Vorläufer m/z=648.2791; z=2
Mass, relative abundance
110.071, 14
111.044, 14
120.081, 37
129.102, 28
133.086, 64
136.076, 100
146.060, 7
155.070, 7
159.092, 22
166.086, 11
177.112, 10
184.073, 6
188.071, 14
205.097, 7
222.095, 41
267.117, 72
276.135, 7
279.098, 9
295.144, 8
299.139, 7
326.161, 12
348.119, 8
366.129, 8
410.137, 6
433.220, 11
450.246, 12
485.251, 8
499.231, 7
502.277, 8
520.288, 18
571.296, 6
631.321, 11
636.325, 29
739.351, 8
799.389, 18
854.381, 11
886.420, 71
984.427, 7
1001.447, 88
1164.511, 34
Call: MYDSYWRQF
Confidence in the match: 99%
PTMs: none
Molecular formula: C61H78N14O16S
Theoretical neutral mass: 1294.5441 Da
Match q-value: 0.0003
Interpreted peaks:
166.09  y1+ +F
450.25  y3+ +RQ
636.33  y4+ +W
799.39  y5+ +Y
886.42  y6+ +S
1001.45  y7+ +D
1164.51  y8+ +Y
410.14  b3+ +MYD
276.14  y2-H2O+
433.22  y3-NH3+
984.43  y7-NH3+
267.12  a2+
279.10  int(YD)
348.12  int(YDS-H2O)
366.13  int(YDS)
120.08  Imm-F
136.08  Imm-Y
159.09  Imm-W

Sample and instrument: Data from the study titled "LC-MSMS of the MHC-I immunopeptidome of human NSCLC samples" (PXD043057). Taxonomy: Homo sapiens. Sample details: material: lung tumor tissue; clinical group: non-small cell lung carcinoma; extract: MHC class I immunoprecipitation (W6/32), eluted peptides. The peptides were measured without protease digestion. MS instrument: orbitrap.